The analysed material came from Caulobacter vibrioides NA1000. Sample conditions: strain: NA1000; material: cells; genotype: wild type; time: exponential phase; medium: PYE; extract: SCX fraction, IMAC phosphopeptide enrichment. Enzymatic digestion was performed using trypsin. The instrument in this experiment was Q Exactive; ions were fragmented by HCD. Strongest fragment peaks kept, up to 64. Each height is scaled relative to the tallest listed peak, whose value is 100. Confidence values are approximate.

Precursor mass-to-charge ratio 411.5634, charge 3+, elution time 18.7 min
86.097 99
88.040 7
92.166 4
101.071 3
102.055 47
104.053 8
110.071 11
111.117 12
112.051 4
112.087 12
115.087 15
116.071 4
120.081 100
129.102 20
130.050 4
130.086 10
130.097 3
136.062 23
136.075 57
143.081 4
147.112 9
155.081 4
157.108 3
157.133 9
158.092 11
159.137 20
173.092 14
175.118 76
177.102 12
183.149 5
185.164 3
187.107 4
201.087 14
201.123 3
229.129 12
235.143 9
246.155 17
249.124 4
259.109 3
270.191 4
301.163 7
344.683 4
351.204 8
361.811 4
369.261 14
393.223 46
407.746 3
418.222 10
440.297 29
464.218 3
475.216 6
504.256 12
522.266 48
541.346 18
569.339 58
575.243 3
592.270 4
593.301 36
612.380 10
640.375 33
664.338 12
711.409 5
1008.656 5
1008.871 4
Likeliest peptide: RIVAEAAEFAR
Chance of being right: 99%
Mods: none; Mass error: +0.9 ppm; Matched intensity: 70%; Backbone bonds with an ion: 9 of 10; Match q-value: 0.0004; Species: Caulobacter vibrioides; Observed mass: 1231.668 Da; Order not fixed by the main ion series: R1-I2
Annotation:
* 175.118 = y1 +R
* 246.155 = y2 +A
* 393.223 = y3 +F
* 522.266 = y4 +E
* 593.301 = y5 +A
* 664.338 = y6 +A
* 270.191 = b2 +RI
* 369.261 = b3 +V
* 440.297 = b4 +A
* 569.339 = b5 +E
* 640.375 = b6 +A
* 711.409 = b7 +A
* 157.108 = y1-H2O
* 158.092 = y1-NH3
* 229.129 = y2-NH3
* 504.256 = y4-H2O
* 541.346 = a5
* 612.380 = a6
* 115.087 = AA-CO internal
* 143.081 = AA internal
* 173.092 = AE-CO internal
* 201.087 = AE internal
* 86.097 = Imm-L/I
* 102.055 = Imm-E
* 112.087 = Imm-R-NH3
* 120.081 = Imm-F